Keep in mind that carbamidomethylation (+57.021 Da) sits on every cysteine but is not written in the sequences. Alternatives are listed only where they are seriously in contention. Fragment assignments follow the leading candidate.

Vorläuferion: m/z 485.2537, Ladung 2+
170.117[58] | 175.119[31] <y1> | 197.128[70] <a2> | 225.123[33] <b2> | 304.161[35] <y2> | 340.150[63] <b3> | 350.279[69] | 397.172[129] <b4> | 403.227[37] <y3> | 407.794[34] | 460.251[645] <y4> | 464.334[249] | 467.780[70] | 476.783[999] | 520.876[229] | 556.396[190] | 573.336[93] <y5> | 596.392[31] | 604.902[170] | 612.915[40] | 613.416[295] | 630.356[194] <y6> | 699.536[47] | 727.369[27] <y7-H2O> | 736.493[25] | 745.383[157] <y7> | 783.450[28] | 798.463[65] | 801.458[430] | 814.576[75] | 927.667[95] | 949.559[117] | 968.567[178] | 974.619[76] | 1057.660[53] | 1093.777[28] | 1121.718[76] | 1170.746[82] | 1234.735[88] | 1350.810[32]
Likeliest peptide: [Gln->pyro-Glu]-QIDGLGVER
Confidence: 0.99
Calculated mass: 968.4927 Da
Matched intensity: 28%
Bond coverage: 7 of 8
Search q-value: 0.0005
Protein: Mce/MlaD domain-containing protein (LOC112289394, A0A2K1JPR4)
Organism: Physcomitrium patens
Observed mass: 968.493 Da

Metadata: Material from Physcomitrium patens was analysed. Protein cleavage by trypsin. Mass spectrometer: LTQ Orbitrap Velos.